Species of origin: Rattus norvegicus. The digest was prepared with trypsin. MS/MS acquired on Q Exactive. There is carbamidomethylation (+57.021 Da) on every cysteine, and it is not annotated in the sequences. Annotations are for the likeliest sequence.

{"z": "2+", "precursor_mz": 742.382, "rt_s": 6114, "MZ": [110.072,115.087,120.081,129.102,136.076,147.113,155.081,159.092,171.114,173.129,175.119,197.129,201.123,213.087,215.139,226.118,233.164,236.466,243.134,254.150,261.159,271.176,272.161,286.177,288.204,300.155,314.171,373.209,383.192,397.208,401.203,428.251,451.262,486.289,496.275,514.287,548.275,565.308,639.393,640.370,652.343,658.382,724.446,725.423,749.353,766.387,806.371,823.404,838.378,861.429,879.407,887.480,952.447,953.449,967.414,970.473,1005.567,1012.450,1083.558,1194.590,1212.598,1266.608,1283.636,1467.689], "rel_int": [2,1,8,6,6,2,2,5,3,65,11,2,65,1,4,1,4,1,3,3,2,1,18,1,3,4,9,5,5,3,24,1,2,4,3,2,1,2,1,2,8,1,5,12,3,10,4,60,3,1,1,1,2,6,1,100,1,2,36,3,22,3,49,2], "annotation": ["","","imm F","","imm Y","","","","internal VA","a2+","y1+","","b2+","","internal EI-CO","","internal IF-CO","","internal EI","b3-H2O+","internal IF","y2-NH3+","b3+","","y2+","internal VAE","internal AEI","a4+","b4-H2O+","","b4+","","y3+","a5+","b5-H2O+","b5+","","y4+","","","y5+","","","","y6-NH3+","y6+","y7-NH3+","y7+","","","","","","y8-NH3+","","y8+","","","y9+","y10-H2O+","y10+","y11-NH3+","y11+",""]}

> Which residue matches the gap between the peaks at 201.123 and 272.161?
gap=71.038; residue=alanine (A); residue mass=71.037

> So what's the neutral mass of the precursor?
Mass (neutral) 1482.749 Da, computed as (m/z − 1.00728) × 2.

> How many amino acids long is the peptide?
13 amino acid residues.

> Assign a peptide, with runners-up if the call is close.
TVAEIFGNSNYLR (0.99)

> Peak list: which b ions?
b2, b3, b4 and b5.

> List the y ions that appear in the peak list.
y1, y2, y3, y4, y5, y6, y7, y8, y9, y10 and y11.

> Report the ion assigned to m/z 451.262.
Identity of m/z 451.262: y3+ - the last 3 residues (YLR), charge 1+.

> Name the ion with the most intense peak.
mz=970.473; ion=y8+; description=the last 8 residues (FGNSNYLR), charge 1+